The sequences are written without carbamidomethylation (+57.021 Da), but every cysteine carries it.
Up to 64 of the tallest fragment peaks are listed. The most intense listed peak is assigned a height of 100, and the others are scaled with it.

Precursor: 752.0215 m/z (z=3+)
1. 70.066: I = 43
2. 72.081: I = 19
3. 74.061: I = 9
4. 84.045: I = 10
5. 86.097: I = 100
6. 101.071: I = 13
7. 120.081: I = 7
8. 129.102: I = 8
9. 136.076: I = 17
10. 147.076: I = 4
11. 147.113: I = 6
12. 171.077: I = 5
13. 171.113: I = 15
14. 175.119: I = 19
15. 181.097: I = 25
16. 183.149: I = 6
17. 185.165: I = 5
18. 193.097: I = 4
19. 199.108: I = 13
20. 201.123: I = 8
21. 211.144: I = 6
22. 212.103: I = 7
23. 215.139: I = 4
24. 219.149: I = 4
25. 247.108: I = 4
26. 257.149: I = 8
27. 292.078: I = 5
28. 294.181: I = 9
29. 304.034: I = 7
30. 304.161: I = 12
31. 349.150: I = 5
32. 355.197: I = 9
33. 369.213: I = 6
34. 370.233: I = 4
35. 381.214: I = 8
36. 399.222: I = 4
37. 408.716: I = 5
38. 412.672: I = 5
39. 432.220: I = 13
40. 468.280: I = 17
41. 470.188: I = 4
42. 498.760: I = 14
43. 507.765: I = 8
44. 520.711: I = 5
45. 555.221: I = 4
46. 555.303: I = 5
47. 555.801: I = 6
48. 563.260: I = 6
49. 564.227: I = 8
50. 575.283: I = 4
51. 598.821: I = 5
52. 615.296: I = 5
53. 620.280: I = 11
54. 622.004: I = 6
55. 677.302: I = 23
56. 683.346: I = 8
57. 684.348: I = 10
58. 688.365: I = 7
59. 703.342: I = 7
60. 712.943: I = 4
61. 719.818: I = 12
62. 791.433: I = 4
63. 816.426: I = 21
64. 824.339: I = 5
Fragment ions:
y1 +R 175.12
y2 +E 304.16
y3 +Q 432.22
y4 +M 563.26
y5 +G 620.28
y6 +G 677.30
y7 +M(+15.99) 824.34
y7(2+) 412.67
y8(2+) +D 470.19
y9(2+) +T 520.71
y10(2+) +S 564.23
y13(2+) +PTL 719.82
b2 +IP 211.14
b4 +SA 369.21
b5 +V 468.28
b7 +GY 688.37
b8 +Q 816.43
y10-H2O(2+) 555.22
a2 183.15
internal AV 171.11
internal PT-H2O 181.10
internal PT 199.11
internal LS 201.12
internal TL 215.14
internal GYQ 349.15
internal PSAV 355.20
internal PTLS 399.22
internal PSAVGY 575.28
internal PTLSTD 615.30
immonium P 70.07
immonium V 72.08
immonium T 74.06
immonium E-H2O 84.05
immonium L/I 86.10
immonium Q 101.07
immonium Y 136.08
What it could be:
- IPSAVGYQPTLSTDM(+15.99)GGMQER, probability 0.99
Mods: oxidation on M15
Chemical formula: C94H152N26O34S2
Calculated monoisotopic mass: 2253.0406 Da
Precursor error: +0.9 ppm
Matched intensity: 74%
Cleavages seen: 15 of 20
From protein: ATP synthase subunit beta (CNAG_05918, J9VPP7)
Protein positions: 343-363
Order not shown by the fragments: I1-P2, S3-A4, G6-Y7, P9-L11

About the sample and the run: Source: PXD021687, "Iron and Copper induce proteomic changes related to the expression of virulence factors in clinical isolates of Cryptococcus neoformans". The sample comes from Cryptococcus neoformans VNI. The study asks how combined iron and copper exposure changes the cytoplasmic proteome of two clinical isolates of Cryptococcus neoformans var. grubii VNI with high and low pathogenicity. Each isolate was grown in minimal medium with or without 50 µM iron plus 500 µM copper, in four biological replicates, and the conditions were compared by label-free quantitative proteomics. Sample details: strain: clinical isolate 2807 (VNI); material: cytoplasmic protein extract of yeast cells; medium: minimal medium. Protease for the digest: trypsin. Acquisition instrument: Q Exactive HF.